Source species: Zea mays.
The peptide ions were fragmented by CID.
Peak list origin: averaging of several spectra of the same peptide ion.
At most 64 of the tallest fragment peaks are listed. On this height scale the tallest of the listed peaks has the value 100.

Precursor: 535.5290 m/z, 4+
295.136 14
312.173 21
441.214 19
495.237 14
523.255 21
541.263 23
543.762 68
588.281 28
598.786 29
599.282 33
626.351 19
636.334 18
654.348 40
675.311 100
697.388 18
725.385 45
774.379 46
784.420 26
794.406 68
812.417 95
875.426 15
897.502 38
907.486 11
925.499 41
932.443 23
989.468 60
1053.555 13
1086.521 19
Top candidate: EGRPTLASIQPGGTVSFEHR
Probability: 0.99
Chemical formula: C92H147N29O30; Explained intensity: 99%; Bonds covered: 14 of 19; Order not fixed by the main ion series: E1-T5, H19-R20
Peak identities: 312.173: y(2)+ | 441.214: y(3)+ | 588.281: y(4)+ | 675.311: y(5)+ | 774.379: y(6)+ | 875.426: y(7)+ | 932.443: y(8)+ | 989.468: y(9)+ | 495.237: y(9)++ | 1086.521: y(10)+ | 543.762: y(10)++ | 541.263: b(5)+ | 654.348: b(6)+ | 725.385: b(7)+ | 812.417: b(8)+ | 925.499: b(9)+ | 1053.555: b(10)+ | 598.786: y(11)-H2O++ | 599.282: y(11)-NH3++ | 523.255: b(5)-H2O+ | 636.334: b(6)-H2O+ | 794.406: b(8)-H2O+ | 907.486: b(9)-H2O+ | 626.351: a(6)+ | 697.388: a(7)+ | 784.420: a(8)+ | 897.502: a(9)+